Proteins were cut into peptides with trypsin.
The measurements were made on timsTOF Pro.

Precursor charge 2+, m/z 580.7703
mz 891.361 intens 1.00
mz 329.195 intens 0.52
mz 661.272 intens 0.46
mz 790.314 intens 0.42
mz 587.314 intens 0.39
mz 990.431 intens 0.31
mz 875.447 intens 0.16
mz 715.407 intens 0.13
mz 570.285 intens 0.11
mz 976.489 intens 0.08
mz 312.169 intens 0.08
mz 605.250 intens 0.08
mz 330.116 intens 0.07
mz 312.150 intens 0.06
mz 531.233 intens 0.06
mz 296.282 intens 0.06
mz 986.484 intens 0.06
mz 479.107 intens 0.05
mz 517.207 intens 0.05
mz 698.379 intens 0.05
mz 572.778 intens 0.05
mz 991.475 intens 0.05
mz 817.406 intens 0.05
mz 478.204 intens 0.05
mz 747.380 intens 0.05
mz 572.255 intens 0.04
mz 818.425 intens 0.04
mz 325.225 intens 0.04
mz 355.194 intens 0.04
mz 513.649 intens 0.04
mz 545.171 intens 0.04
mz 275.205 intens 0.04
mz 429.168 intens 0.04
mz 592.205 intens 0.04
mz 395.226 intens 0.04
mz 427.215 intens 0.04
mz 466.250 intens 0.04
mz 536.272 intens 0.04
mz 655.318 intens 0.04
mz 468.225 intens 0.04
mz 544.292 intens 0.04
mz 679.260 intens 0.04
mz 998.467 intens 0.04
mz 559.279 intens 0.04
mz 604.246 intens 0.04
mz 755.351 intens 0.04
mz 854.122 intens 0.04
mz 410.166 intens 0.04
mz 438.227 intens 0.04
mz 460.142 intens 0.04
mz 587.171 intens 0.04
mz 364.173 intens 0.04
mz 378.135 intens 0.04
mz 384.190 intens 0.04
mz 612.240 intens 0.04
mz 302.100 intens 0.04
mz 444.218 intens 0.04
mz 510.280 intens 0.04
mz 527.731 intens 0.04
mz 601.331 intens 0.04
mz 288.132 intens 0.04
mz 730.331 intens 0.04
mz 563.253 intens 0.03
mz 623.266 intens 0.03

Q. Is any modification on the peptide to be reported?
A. Yes. Reportable: carbamidomethylation on C7.

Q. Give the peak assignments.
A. y_8 891.361; y_3 329.195; y_6 661.272; y_7 790.314; y_9 990.431; y_3-NH3 312.169; y_10 2+ 531.233; precursor-NH3 2+ 572.255; y_5 604.246; y_4 444.218

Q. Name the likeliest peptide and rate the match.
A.
- VAVTEGC(+57.02)DPGR, probability 99%

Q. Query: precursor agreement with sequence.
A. m/z (calc) = 580.7719; error = -2.7 ppm.

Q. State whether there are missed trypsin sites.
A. Count: 0.

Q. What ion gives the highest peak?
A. The ion y_8 gives the peak at m/z 891.361; it corresponds to the last 8 residues (TEGCDPGR), charge 1+.

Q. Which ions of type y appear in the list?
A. y3, y4, y5, y6, y7, y8, y9 and y10.